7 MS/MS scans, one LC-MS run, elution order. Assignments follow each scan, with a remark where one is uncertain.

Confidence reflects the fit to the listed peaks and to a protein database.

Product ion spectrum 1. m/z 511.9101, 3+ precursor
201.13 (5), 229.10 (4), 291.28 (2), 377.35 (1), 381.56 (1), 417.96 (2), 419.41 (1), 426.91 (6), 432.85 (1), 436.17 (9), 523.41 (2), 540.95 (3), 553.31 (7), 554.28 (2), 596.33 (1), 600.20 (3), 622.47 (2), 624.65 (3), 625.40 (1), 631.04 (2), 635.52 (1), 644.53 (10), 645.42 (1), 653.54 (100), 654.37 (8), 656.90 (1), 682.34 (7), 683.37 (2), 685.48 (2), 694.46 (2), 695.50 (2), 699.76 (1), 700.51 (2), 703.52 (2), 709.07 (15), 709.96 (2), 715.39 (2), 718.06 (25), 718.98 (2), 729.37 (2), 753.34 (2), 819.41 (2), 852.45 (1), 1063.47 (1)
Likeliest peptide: VEGK[+57.0215]EDHEVYSGK
Certainty: likely
Lower-ranked matches: n/a
Annotated peaks:
291.28,y3
553.31,y5
682.34,y6
819.41,y7
653.54,y11++
718.06,y12++
229.10,b2
600.20,b5
715.39,b6
426.91,b7++
540.95,b9++
622.47,b10++
694.46,b12++
523.41,y9-H2O++
644.53,y11-H2O++
709.07,y12-H2O++
201.13,a2
436.17,y11+++ or y4-H2O
554.28,y5 13C
683.37,y6 13C

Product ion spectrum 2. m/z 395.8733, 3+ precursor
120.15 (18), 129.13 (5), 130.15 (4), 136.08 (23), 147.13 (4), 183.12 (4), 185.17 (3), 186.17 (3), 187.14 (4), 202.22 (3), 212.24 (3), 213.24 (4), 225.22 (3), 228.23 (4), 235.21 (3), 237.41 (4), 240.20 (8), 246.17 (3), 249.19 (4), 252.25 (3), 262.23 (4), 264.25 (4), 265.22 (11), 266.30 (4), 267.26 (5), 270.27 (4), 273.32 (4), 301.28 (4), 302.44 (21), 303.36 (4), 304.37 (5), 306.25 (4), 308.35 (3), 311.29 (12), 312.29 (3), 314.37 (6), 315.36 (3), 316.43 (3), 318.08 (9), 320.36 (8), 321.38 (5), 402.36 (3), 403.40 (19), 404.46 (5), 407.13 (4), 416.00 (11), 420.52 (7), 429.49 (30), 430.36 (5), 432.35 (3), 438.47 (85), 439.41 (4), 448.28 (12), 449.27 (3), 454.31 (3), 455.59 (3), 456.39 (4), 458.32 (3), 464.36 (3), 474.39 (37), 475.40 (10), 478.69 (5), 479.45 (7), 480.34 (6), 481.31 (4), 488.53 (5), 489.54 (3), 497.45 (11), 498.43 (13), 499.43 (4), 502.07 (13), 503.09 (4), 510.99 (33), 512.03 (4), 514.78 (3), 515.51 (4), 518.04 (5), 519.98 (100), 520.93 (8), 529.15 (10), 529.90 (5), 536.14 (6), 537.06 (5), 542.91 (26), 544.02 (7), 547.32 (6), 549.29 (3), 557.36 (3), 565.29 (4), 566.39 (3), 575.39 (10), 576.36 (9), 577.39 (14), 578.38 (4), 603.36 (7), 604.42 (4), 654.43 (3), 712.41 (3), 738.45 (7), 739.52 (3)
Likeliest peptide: FYHYTAAK[+57.0215]K
Certainty: likely
Lower-ranked matches: n/a
Annotated peaks:
403.40,y3
474.39,y4
575.39,y5
738.45,y6
438.47,y7++
519.98,y8++
311.29,b2
448.28,b3
712.41,b5
429.49,y7-H2O++
510.99,y8-H2O++
120.15,F immonium
136.08,Y immonium
404.46,y3 13C
449.27,b3 13C
475.40,y4 13C
739.52,y6 13C

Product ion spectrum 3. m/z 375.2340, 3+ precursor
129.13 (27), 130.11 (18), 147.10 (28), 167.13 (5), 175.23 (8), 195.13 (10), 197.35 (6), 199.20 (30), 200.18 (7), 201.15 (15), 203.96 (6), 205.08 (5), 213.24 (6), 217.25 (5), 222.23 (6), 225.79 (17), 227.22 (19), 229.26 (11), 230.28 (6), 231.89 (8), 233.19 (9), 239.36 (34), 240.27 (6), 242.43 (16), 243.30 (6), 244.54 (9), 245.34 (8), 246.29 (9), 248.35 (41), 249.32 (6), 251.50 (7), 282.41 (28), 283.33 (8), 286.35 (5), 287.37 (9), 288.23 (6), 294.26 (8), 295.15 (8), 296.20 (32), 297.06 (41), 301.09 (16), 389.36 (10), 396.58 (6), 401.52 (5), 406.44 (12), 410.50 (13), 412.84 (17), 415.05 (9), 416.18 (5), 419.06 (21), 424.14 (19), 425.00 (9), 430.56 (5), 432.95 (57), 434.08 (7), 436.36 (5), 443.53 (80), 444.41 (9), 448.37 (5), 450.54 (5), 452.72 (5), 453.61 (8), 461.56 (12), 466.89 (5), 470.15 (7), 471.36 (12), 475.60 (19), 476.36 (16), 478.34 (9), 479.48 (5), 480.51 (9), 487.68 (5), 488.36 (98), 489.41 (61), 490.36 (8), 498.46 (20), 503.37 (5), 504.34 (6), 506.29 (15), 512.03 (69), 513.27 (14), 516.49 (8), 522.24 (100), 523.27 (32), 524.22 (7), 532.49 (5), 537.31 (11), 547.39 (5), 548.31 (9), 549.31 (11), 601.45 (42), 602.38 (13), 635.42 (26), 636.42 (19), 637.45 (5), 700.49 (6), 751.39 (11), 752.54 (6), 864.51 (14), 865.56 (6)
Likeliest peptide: THK[+57.0215]VLDILK
Certainty: likely
Lower-ranked matches: TH[+57.0215]KVLDILK, long shot
The peaks do not settle the modification site.
Annotated peaks under the best match:
147.10,y1
488.36,y4
601.45,y5
700.49,y6
443.53,y7++
296.20,y7+++
512.03,y8++
751.39,b6
864.51,b7
432.95,b7++
129.13,y1-H2O
480.51,b8-H2O++
602.38,y5 13C
752.54,b6 13C
865.56,b7 13C

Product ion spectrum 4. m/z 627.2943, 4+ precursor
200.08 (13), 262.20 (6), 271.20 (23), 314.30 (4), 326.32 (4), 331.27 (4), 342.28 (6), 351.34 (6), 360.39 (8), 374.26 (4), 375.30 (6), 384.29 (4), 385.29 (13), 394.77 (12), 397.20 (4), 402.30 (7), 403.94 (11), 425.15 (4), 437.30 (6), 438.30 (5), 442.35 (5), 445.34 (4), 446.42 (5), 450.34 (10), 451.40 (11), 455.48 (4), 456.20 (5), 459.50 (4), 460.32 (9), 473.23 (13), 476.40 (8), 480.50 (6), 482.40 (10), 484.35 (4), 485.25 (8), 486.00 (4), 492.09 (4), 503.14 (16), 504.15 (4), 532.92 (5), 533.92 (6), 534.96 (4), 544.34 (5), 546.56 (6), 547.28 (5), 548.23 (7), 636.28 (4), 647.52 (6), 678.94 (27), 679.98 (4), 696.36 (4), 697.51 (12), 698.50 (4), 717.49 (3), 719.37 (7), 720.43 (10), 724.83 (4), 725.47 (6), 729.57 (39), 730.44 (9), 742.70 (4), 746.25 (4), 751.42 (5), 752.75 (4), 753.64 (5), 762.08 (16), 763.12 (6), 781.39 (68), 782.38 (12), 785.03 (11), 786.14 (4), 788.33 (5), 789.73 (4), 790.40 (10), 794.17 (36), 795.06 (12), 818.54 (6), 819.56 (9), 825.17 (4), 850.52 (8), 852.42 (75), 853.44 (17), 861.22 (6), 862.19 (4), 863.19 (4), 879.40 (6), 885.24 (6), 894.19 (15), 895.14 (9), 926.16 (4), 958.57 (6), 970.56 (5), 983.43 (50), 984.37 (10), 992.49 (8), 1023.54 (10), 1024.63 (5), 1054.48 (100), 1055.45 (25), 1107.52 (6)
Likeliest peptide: HLDHSESLETYTEERM[+15.9949]AEVGR isolated at M+1
Certainty: near certain
Lower-ranked matches: n/a
Modifications: oxidation on M16
Backbone bonds with an ion: 10 of 20
Order not shown by the fragments: L2-H4, S5-E6, Y11-E13, E14-A17, V19-R21
Annotated peaks:
331.27,y3
460.32,y4
482.40,y8++
678.94,y11++
729.57,y12++
794.17,y13++
894.19,y15++
790.40,y20+++
503.14,b4
719.37,b6
403.94,b7++
1023.54,b17++
785.03,y13-H2O++
485.25,b4-H2O
504.15,b4 13C

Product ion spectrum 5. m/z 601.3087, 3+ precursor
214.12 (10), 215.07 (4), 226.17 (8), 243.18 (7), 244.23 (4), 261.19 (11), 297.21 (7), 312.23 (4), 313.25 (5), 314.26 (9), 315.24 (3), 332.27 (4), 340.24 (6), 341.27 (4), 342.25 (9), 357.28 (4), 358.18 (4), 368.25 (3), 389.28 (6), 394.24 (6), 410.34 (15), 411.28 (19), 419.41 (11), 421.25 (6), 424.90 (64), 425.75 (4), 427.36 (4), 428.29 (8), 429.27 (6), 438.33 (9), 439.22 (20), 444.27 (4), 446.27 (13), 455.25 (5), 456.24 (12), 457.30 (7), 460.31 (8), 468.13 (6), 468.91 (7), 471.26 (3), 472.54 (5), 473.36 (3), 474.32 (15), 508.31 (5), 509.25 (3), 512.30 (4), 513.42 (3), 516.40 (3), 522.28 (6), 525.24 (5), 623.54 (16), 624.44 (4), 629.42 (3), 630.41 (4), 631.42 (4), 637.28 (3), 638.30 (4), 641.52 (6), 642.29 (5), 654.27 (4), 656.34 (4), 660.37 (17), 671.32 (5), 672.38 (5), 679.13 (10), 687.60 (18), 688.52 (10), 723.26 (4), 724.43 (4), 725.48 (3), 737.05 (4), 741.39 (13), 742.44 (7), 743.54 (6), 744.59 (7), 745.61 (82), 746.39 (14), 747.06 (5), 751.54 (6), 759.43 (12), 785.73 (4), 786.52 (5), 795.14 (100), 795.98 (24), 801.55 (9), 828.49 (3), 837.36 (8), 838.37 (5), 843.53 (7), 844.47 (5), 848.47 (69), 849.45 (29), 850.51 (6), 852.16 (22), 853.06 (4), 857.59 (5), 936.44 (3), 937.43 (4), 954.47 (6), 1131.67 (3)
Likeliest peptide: VNVDENPSVPGK[+58.0055]YGIR
Certainty: likely
Lower-ranked matches: n/a
Annotated peaks:
508.31,y4
848.47,y7
424.90,y7++
474.32,y8++
1131.67,y10
623.54,y11++
745.61,y13++
795.14,y14++
852.16,y15++
214.12,b2
313.25,b3
671.32,b6
954.47,b9
411.28,b4-NH3
419.41,b8-H2O++
849.45,y7 13C

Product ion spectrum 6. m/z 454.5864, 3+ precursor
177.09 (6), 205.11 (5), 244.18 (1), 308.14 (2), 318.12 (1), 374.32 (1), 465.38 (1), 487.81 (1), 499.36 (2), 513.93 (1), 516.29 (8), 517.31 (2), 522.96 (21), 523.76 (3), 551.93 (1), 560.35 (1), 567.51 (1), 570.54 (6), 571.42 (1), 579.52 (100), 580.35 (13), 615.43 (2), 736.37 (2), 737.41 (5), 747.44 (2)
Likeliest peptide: GFLDK[+57.0215]EVQQLK
Certainty: likely
Lower-ranked matches: GFLDKE[+57.0215]VQQLK, long shot
The peaks do not settle the modification site.
Annotated peaks under the best match:
516.29,y4
615.43,y5
522.96,y8++
579.52,y9++
205.11,b2
570.54,y9-H2O++
177.09,a2
517.31,y4 13C

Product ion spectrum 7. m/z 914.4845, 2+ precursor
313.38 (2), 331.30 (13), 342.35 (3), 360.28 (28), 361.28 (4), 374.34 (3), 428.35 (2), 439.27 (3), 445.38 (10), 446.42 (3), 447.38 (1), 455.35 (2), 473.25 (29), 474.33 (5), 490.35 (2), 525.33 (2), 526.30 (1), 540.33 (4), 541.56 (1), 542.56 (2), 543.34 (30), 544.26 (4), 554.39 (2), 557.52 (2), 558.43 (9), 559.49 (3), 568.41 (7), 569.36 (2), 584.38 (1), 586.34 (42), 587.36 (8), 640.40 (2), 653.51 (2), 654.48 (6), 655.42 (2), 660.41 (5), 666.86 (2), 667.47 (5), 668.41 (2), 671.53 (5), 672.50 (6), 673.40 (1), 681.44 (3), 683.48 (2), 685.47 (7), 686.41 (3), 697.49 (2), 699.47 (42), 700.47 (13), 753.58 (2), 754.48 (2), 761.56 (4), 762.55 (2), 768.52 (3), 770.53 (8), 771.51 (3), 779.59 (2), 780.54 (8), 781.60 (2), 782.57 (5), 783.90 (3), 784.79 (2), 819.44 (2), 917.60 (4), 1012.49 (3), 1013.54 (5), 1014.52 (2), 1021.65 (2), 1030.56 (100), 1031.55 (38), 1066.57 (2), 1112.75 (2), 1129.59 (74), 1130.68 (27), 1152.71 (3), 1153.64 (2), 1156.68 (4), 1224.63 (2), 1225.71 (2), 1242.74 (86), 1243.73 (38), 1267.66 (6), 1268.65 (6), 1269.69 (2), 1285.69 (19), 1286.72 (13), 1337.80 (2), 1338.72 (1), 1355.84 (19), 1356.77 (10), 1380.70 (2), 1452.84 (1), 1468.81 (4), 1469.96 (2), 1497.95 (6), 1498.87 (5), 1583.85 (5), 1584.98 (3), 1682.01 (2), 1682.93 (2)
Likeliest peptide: PFDLIIVNPFEPDPSK
Certainty: near certain
Lower-ranked matches: n/a
Modifications: none
Backbone bonds with an ion: 10 of 15
Order not shown by the fragments: P1-F2, N8-P9, P12-D13, P14-K16
Annotated peaks:
331.30,y3
543.34,y5
672.50,y6
819.44,y7
1030.56,y9
1129.59,y10
1242.74,y11
1355.84,y12
1468.81,y13
1583.85,y14
360.28,b3
473.25,b4
586.34,b5
699.47,b6
1156.68,b10
1285.69,b11
1497.95,b13
1012.49,y9-H2O
1013.54,y9-NH3
1224.63,y11-H2O
1337.80,y12-H2O
342.35,b3-H2O
568.41,b5-H2O
681.44,b6-H2O
780.54,b7-H2O
1267.66,b11-H2O
445.38,a4
558.43,a5
671.53,a6
770.53,a7
361.28,b3 13C
474.33,b4 13C
544.26,y5 13C
587.36,b5 13C
673.40,y6 13C
700.47,b6 13C
781.60,b7-H2O 13C
1014.52,y9-NH3 13C
1031.55,y9 13C
1130.68,y10 13C
1243.73,y11 13C
1286.72,b11 13C
1356.77,y12 13C
1469.96,y13 13C
1498.87,b13 13C
1584.98,y14 13C

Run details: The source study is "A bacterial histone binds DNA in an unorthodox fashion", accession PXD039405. Sample conditions: organism: Bdellovibrio bacteriovorus; material: cells; extract: sucrose gradient top fraction (soluble cytosolic proteins); method: LTQ Orbitrap Velos, CID, 120 min stepped gradient. enzyme=trypsin. Peptide fragmentation: CID. Fragment m/z values are accurate only to about 0.5.